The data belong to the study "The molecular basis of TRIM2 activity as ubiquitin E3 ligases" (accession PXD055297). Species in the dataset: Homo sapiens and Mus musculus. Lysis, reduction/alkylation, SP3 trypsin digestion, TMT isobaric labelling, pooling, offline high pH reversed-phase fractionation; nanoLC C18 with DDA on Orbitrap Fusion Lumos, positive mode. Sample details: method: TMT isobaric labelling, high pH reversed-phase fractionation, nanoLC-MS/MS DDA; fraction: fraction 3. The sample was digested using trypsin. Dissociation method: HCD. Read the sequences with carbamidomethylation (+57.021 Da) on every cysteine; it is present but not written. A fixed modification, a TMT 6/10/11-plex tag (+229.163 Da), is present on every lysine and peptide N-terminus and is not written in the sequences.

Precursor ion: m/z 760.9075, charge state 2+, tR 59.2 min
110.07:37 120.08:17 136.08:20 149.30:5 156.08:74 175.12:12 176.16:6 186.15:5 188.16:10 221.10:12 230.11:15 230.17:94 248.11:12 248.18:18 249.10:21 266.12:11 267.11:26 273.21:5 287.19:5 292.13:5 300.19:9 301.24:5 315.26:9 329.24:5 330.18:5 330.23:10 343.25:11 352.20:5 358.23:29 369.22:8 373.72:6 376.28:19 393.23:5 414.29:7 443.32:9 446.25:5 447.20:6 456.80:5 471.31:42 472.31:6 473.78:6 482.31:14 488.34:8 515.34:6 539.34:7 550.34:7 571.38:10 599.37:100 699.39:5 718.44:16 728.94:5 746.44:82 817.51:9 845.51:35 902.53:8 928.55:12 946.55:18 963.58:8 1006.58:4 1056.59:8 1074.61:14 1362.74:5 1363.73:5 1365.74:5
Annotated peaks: y1 (156.08); y3 (447.20); b1 (287.19); b2 (358.23); b3 (471.31); b4 (599.37); b5 (746.44); b6 (845.51); b7 (946.55); b8 (1074.61); b10 (1365.74); y2-H2O (266.12); y2-NH3 (267.11); b7-H2O (928.55); b8-H2O (1056.59); a2 (330.23); a3 (443.32); a4 (571.38); a5 (718.44); a6 (817.51); int TQ (230.11); int QY (292.13); imm. H (110.07); imm. F (120.08); imm. Y (136.08); whole tag (230.17)
ID: GAIQFVTQYQH (confidence 0.99)
Modifications: only the fixed ones
Chemical formula: C67[13C]4H106N17[15N]O19
Precursor mass error: +1.2 ppm
Explained intensity: 70%
Cleavages seen: 9 of 10
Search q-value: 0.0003
Precursor neutral mass: 1519.800 Da
Cleavage: one end was not made by the enzyme